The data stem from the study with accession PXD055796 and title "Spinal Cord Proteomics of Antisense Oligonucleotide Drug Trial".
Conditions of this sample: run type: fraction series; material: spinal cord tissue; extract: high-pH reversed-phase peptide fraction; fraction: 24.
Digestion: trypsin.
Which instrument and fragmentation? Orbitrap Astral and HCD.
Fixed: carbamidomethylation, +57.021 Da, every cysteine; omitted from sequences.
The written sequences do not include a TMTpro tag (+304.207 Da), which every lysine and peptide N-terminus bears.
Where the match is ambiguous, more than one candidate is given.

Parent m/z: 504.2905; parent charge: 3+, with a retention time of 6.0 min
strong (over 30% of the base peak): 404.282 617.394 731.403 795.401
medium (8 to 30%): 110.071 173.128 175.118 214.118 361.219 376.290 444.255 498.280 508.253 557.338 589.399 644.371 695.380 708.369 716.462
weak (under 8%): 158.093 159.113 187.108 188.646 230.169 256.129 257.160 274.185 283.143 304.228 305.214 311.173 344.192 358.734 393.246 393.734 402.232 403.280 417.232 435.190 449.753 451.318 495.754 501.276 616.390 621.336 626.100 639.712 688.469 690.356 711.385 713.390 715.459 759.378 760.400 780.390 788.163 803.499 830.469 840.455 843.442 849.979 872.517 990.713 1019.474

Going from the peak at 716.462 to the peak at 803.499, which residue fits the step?
The two peaks differ by 87.037; this matches serine (S), residue mass 87.032.

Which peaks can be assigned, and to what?
ion	m/z
y1	175.118
y2	274.185
y3	361.219
y4	508.253
y5	621.336
y5^2	311.173
y6	708.369
y7	795.401
b1	404.282
b3	617.394
b4	716.462
b5	803.499
y1-NH3	158.093
y2-NH3	257.160
y3-NH3	344.192
y4-CH4SO	444.255
y5-CH4SO	557.338
y6-CH4SO	644.371
y6-H2O	690.356
y7-CH4SO	731.403
y8-CH4SO	830.469
y9-H2O^2	495.754
b6-H2O	872.517
a1	376.290
a3	589.399
a4	688.469
internal VS-CO	159.113
internal VS	187.108
internal VN	214.118
internal SSIM(ox)	435.190
intact tag	305.214

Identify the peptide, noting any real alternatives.
VVNVSSIM(ox)SVR
Confidence in the match: 0.99
Alternative assignments: none

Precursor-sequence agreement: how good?
Referenced to the computed m/z of 504.2909, the error is -0.8 ppm.